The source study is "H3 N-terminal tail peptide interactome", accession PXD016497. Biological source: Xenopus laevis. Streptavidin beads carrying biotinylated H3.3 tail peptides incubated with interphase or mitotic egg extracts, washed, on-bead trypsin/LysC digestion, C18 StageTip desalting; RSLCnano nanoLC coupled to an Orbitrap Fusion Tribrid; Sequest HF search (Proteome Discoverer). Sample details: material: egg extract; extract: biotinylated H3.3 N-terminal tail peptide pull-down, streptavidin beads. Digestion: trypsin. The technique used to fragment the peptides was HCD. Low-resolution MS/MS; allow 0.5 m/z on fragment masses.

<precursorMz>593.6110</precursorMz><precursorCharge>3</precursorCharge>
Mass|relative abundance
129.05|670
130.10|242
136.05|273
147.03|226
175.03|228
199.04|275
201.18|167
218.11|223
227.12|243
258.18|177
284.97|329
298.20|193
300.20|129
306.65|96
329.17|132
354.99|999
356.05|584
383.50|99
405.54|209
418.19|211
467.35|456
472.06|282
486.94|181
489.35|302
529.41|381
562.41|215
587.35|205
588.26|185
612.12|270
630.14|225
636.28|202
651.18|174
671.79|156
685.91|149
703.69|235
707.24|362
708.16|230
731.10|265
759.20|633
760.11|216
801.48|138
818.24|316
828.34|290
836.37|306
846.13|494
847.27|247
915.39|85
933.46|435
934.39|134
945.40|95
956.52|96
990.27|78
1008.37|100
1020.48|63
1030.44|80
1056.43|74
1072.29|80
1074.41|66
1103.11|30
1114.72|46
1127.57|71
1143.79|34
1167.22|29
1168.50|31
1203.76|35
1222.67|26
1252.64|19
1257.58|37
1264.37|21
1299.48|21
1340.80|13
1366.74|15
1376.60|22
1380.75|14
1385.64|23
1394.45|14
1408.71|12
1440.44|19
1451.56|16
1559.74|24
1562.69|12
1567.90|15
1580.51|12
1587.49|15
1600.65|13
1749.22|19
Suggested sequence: READGTESPEAFAAEAK [secure]
Modifications: none | Molecular formula: C74H115N21O30 | Monoisotopic mass: 1777.8119 Da | Share of listed intensity explained: 48% | Cleavages seen: 11 of 16 | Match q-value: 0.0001 | Precursor neutral mass: 1777.811 Da | Order taken from the database: R1-G5, A14-E15
Ions assigned:
m/z 129.05: a1+ or y1-H2O+
m/z 147.03: y1+
m/z 218.11: y2+
m/z 258.18: a2+
m/z 329.17: a3+ or y3-H2O+
m/z 418.19: y4+
m/z 467.35: y9++
m/z 472.06: b4+ or b9++
m/z 489.35: y5+
m/z 529.41: b5+
m/z 612.12: b6-H2O+
m/z 630.14: b6+
m/z 636.28: y6+
m/z 707.24: y7+
m/z 759.20: b7+
m/z 760.11: b7+ isotope
m/z 828.34: b8-H2O+
m/z 836.37: y8+
m/z 846.13: b8+
m/z 847.27: b8+ isotope
m/z 915.39: y9-H2O+ or a9+
m/z 933.46: y9+
m/z 934.39: y9+ isotope
m/z 1020.48: y10+
m/z 1072.29: b10+